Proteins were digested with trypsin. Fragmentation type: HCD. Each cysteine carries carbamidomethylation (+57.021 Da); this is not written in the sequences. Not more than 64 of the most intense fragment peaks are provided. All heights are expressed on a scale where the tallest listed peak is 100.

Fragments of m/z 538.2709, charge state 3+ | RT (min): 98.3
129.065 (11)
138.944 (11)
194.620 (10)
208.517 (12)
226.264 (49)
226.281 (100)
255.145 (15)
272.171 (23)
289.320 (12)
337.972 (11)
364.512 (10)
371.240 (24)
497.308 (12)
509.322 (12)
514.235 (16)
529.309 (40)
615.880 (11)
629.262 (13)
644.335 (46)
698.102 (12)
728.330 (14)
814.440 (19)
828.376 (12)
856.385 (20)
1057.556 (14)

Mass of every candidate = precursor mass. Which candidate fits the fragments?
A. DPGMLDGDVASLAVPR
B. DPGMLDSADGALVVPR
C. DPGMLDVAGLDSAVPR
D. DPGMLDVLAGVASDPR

Selected: C, DPGMLDVAGLDSAVPR. b and y ions matched to peaks: 4 for A, 4 for B, 9 for C and 5 for D.

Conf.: 0.99
Matched peaks:
y6	644.335
y5	529.309
y3	371.240
y2	272.171
b9	856.385
y8	814.440
b5	514.235
y2-NH3	255.145
b7	728.330
b6	629.262
internal-AG	129.065